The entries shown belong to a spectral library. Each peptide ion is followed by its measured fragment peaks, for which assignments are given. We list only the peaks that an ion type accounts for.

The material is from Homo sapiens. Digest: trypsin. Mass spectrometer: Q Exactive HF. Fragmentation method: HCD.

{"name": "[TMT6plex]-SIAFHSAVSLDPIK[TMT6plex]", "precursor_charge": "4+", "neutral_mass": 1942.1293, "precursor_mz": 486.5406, "x": [110.072, 120.081, 159.076, 173.129, 183.149, 185.092, 187.108, 201.123, 207.088, 211.144, 213.087, 225.098, 229.118, 230.170, 257.139, 278.125, 285.134, 293.710, 296.135, 316.150, 317.202, 359.249, 372.166, 376.276, 393.229, 402.291, 427.740, 430.286, 436.745, 463.258, 472.264, 473.328, 489.360, 501.323, 521.797, 556.309, 565.314, 586.413, 620.397, 648.392, 679.369, 757.454, 785.450, 872.481, 925.508, 943.520], "abundance": [704, 76, 30, 59, 196, 31, 21, 22, 44, 23, 19, 42, 18, 213, 11, 14, 16, 89, 17, 17, 45, 24, 13, 1000, 330, 30, 543, 77, 436, 342, 183, 32, 418, 381, 56, 155, 34, 217, 109, 777, 20, 29, 55, 25, 12, 11], "ann": ["H immonium", "F immonium", "int. SA", "int. SL-CO", "int. PI-CO", "int. DP-CO", "int. VS", "int. SL", "int. HS-H2O", "int. PI", "int. DP", "int. HS", "int. LD", "whole tag", "int. FH-CO", "int. HSA-H2O", "int. FH", "y3²⁺", "int. HSA", "int. SLD", "b1", "y1-NH3", "int. FHS", "y1", "b5²⁺", "a2", "b6-H2O²⁺", "b2", "b6²⁺", "b7-H2O²⁺", "b7²⁺", "a3", "y2", "b3", "b8²⁺", "b9-H2O²⁺", "b9²⁺", "y3", "a4", "b4", "b11²⁺", "a5", "b5", "b6", "b7-H2O", "b7"]}
How sure: 99%

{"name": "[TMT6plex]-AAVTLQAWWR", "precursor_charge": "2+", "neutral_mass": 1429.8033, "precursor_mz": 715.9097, "x": [112.087, 158.093, 159.092, 175.119, 230.170, 254.150, 272.160, 273.212, 301.207, 313.187, 325.187, 343.198, 344.172, 344.249, 361.198, 372.245, 386.183, 414.234, 443.318, 471.313, 530.250, 547.279, 554.350, 572.361, 618.316, 657.448, 667.435, 685.444, 746.373, 785.508, 813.503, 859.458, 884.541, 960.506, 1059.573, 1130.611], "abundance": [46, 98, 646, 401, 1000, 51, 42, 170, 277, 49, 29, 53, 136, 87, 48, 303, 32, 36, 52, 260, 40, 49, 133, 360, 41, 37, 76, 202, 37, 46, 290, 53, 187, 97, 71, 109], "ann": ["R-NH3 immonium", "y1-NH3", "W immonium", "y1", "whole tag", "int. AVT-H2O", "int. AVT", "a1", "b1", "int. LQA", "int. TLQ-H2O", "int. TLQ", "y2-NH3", "a2", "y2", "b2", "int. QAW", "int. TLQA", "a3", "b3", "y3-NH3", "y3", "b4-H2O", "b4", "y4", "a5", "b5-H2O", "b5", "y5", "a6", "b6", "y6", "b7", "y7", "y8", "y9"]}
How sure: 99%

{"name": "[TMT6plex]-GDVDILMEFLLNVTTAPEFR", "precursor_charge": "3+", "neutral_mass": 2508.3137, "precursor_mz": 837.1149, "x": [112.087, 120.081, 141.102, 158.092, 169.097, 175.119, 183.113, 186.124, 199.108, 199.181, 201.123, 214.119, 217.137, 227.103, 227.175, 228.134, 230.170, 233.096, 233.165, 243.080, 245.132, 249.123, 259.108, 261.090, 261.160, 277.118, 280.129, 287.192, 298.140, 305.161, 322.187, 327.203, 341.218, 374.173, 402.219, 408.159, 434.204, 451.230, 501.287, 531.256, 548.283, 602.293, 616.314, 619.320, 701.402, 720.367, 729.398, 803.405, 814.488, 821.415, 824.473, 842.482, 920.484, 945.527, 973.523, 1017.500, 1034.527, 1074.569, 1102.565, 1130.584, 1147.611, 1221.638, 1249.634, 1260.694, 1362.720], "abundance": [13, 571, 21, 64, 24, 157, 22, 47, 44, 31, 13, 43, 29, 138, 26, 63, 33, 35, 46, 19, 40, 48, 15, 225, 30, 32, 11, 11, 27, 99, 324, 16, 13, 75, 100, 25, 15, 14, 44, 197, 242, 36, 800, 123, 52, 123, 892, 13, 57, 294, 14, 1000, 98, 23, 225, 40, 169, 41, 396, 28, 105, 20, 85, 27, 17], "ann": ["R-NH3 immonium", "F immonium", "int. AP-CO", "y1-NH3", "int. AP", "y1", "int. VT-H2O", "int. NV-CO", "int. PE-CO", "int. IL-CO", "int. VT", "int. NV", "int. LM-CO", "int. PE", "int. IL", "int. LN", "whole tag", "int. ME-CO", "int. FL-CO", "int. ME-H2O", "int. LM", "int. EF-CO", "int. EF-H2O", "int. ME", "int. FL", "int. EF", "int. APE-H2O", "b1", "int. APE", "y2-NH3", "y2", "int. LNV", "int. LLN", "int. LME", "b2", "int. MEF", "y3-NH3", "y3", "b3", "y4-NH3", "y4", "y5-NH3", "b4", "y5", "a5", "y6", "b5", "y7-H2O", "a6", "y7", "b6-H2O", "b6", "y8", "a7", "b7", "y9-NH3", "y9", "a8", "b8", "y10-NH3", "y10", "a9", "b9", "y11", "b10"]}
How sure: 99%

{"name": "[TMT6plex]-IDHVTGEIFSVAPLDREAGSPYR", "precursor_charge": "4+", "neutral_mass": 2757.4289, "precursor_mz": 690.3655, "x": [110.072, 120.081, 136.076, 158.092, 159.076, 159.113, 171.113, 175.119, 187.071, 187.108, 201.123, 207.113, 217.097, 230.170, 233.128, 235.108, 258.145, 261.123, 288.119, 298.174, 315.259, 321.155, 326.171, 343.254, 347.708, 389.226, 398.232, 417.737, 418.209, 426.742, 435.235, 458.281, 468.239, 482.258, 491.264, 567.346, 577.329, 579.289, 595.340, 622.305, 630.820, 650.325, 666.339, 666.412, 694.408, 715.873, 759.388, 779.368, 832.923, 852.477, 889.465, 918.442, 935.468, 981.519, 982.495, 1033.020, 1033.467, 1146.553, 1243.607, 1314.645], "abundance": [954, 368, 93, 54, 136, 111, 42, 285, 72, 80, 48, 49, 46, 465, 105, 55, 67, 64, 166, 435, 63, 42, 48, 111, 105, 125, 147, 135, 108, 230, 68, 986, 272, 70, 273, 196, 46, 49, 1000, 47, 158, 142, 152, 52, 138, 83, 230, 105, 255, 46, 61, 50, 44, 83, 44, 42, 54, 43, 181, 83], "ann": ["H immonium", "F immonium", "Y immonium", "y1-NH3", "int. TG", "int. SV-CO", "int. VA", "y1", "int. GE", "int. SV", "int. VT", "int. FS-CO", "int. FS-H2O", "whole tag", "int. PY-CO", "int. FS", "int. VTG", "int. PY", "int. TGE", "b3²⁺", "a1", "y2-NH3", "int. PLD", "b1", "b4²⁺", "b5-H2O²⁺", "b5²⁺", "b6-H2O²⁺", "y3-NH3", "b6²⁺", "y3", "b2", "y8²⁺", "b7-H2O²⁺", "b7²⁺", "a3", "b3-H2O", "y5", "b3", "y11-NH3²⁺", "y11²⁺", "y6", "y12²⁺", "a4", "b4", "y13²⁺", "y14²⁺", "y7", "y15²⁺", "b6", "y16²⁺", "y8-NH3", "y8", "b7", "y18²⁺", "y19²⁺", "y9-NH3", "y10-NH3", "y11-NH3", "y12-NH3"]}
How sure: 99%